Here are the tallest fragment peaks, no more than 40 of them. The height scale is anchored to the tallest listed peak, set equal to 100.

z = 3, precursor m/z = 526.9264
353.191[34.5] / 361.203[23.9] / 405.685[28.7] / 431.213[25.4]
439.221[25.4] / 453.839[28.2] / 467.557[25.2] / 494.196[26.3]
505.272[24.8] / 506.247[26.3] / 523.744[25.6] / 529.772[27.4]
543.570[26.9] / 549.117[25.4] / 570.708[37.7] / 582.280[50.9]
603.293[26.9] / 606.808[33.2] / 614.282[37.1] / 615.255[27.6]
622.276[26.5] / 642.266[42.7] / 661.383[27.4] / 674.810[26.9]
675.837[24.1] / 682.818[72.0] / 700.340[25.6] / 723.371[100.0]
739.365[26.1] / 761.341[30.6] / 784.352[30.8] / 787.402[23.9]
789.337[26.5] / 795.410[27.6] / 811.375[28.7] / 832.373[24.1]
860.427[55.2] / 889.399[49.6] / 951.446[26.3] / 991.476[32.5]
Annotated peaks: 723.37: y6, 860.43: y7 +H, 991.48: y8 +M, 582.28: y10^2+ +AT, 682.82: y12^2+ +SN, 739.37: y13^2+ +L
Potential peptides:
#1 TLSNATMHFVSENK (0.90)
PTMs: none
Molecular formula: C67H107N19O23S
Calculated monoisotopic mass: 1577.7508 Da
Precursor mass error: +4.2 ppm
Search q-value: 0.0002
Protein: CYFIP-related Rac1 interactor A (CYRIA, Q9H0Q0)
Position in protein: 199-212
Neutral mass: 1577.757 Da
Order not shown by the fragments: S3-N4, A5-T6, F9-K14

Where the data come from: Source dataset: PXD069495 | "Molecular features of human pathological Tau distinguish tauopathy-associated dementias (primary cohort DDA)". The sample derives from Homo sapiens. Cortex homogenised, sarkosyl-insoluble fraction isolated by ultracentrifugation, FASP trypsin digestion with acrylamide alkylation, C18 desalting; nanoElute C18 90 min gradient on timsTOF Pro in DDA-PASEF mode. The sample: material: cerebral cortex; clinical group: Alzheimer disease; extract: sarkosyl-insoluble fraction. The peptides come from proteins digested with trypsin. Recorded on timsTOF Pro.